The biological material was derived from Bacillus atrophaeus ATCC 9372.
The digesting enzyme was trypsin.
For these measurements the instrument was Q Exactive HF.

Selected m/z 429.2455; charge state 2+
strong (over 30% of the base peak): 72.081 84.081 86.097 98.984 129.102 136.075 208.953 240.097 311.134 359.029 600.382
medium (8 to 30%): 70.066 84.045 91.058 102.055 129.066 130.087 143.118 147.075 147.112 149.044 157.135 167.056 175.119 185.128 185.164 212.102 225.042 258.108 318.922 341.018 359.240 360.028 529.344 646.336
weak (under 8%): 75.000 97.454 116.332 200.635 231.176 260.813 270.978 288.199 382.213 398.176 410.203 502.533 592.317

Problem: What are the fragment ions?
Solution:
| m/z | ion |
|---|---|
| 72.081 | immonium V |
| 84.045 | immonium E-H2O |
| 86.097 | immonium L/I |
| 102.055 | a1 |
| 175.119 | y1 |
| 240.097 | b2-H2O |
| 258.108 | b2 |
| 311.134 | b3-H2O |
| 359.240 | y3 |
| 410.203 | b4-H2O |
| 529.344 | y5 |
| 600.382 | y6 |

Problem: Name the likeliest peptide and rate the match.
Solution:
- EQAVAALR 0.99

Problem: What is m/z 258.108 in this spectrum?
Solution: The peak at m/z 258.108 is assigned to b2, which represents the first 2 residues (EQ), charge 1+.

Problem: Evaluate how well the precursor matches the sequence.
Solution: Error in ppm: -0.3 (calculated m/z 429.2456).